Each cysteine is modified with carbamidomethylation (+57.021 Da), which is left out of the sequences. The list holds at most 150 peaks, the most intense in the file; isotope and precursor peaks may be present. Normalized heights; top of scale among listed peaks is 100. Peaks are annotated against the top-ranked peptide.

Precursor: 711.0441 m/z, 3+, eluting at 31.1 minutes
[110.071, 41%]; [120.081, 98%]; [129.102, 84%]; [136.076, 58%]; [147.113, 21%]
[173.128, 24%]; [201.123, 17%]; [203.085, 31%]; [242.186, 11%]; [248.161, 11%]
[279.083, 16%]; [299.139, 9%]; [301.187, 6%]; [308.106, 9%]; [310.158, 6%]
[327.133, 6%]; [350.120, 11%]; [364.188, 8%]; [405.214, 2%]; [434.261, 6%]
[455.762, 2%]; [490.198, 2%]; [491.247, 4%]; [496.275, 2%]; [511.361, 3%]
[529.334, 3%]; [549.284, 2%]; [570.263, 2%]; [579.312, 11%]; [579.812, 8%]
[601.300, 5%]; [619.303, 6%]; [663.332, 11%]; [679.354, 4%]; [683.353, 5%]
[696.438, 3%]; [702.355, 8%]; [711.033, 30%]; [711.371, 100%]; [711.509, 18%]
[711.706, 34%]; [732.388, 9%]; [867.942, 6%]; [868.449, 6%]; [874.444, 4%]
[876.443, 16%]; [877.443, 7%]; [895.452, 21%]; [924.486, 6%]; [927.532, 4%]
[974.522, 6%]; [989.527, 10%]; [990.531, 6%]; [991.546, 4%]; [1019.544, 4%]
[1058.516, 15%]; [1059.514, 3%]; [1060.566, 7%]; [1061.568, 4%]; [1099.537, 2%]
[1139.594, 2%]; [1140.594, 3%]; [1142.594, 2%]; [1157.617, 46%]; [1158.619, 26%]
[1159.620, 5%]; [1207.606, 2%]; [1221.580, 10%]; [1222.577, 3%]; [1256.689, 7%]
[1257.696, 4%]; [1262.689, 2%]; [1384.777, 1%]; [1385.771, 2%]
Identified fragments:
147.113 → y1 +K
248.161 → y2 +T
434.261 → y4 +SV
549.284 → y5 +D
663.332 → y6 +N
876.443 → y8 +NV
989.527 → y9 +I
1060.566 → y10 +A
1157.617 → y11 +P
579.312 → y11^2
1256.689 → y12 +V
1384.777 → y13 +K
279.083 → b2 +MM(ox)
350.120 → b3 +A
974.522 → b9
129.102 → y1-H2O
1140.594 → y11-NH3
683.353 → b7-CH4SO
579.812 → y11^2+i
877.443 → y8+i
990.531 → y9+i
1061.568 → y10+i
1158.619 → y11+i
1159.620 → y11+2i
1257.696 → y12+i
1385.771 → y13+i
Interpretation: MM(ox)ANGILKVPAINVNDSVTK [0.50] / M(ox)MANGILKVPAINVNDSVTK [0.50]
Too few site-determining ions to place the modification firmly.
Protein match: Adenosylhomocysteinase (AHCY, P23526)
Species: Homo sapiens

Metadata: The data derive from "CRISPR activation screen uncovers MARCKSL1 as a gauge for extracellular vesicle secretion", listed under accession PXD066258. Organism: Homo sapiens. The peptides come from proteins digested with trypsin. Fragmentation: HCD.